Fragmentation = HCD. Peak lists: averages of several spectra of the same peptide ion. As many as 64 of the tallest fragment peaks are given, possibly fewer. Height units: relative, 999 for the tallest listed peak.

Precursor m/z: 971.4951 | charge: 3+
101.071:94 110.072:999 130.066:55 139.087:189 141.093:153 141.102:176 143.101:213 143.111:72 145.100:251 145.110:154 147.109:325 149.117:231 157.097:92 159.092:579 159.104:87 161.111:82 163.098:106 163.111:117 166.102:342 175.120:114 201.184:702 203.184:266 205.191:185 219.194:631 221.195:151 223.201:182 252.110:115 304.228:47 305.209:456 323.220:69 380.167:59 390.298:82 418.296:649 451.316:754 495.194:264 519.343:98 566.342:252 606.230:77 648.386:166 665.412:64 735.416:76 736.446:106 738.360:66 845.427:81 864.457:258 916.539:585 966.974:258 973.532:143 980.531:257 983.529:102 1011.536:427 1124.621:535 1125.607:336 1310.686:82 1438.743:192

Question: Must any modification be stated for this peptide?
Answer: Yes. On the peptide: an iTRAQ 8-plex tag on the N-terminus, oxidation on M15 and an iTRAQ 8-plex tag on K19.

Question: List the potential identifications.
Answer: [iTRAQ8plex]-ITESEFLWQHNQDPM[Oxidation]AVDK[iTRAQ8plex]
Reliability: 99%

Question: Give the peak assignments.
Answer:
m/z 101.071: imm Q
m/z 110.072: imm H
m/z 159.092: imm W
m/z 252.110: internal-HN
m/z 305.209: whole tag
m/z 380.167: internal-QHN
m/z 390.298: a(1)
m/z 418.296: b(1)
m/z 451.316: y(1)
m/z 495.194: internal-HNQD
m/z 519.343: b(2)
m/z 566.342: y(2)
m/z 648.386: b(3)
m/z 665.412: y(3)
m/z 735.416: b(4)
m/z 736.446: y(4)
m/z 845.427: b(11)^2
m/z 864.457: b(5)
m/z 916.539: y(6)-CH4SO
m/z 966.974: b(13)^2
m/z 980.531: y(6)
m/z 983.529: a(6)
m/z 1011.536: b(6)
m/z 1124.621: b(7)
m/z 1125.607: b(7) 13C
m/z 1310.686: b(8)
m/z 1438.743: b(9)

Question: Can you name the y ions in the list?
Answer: y1, y2, y3, y4 and y6.

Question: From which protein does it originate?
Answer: Transaldolase B (talB, P0A870), residues 276 to 294.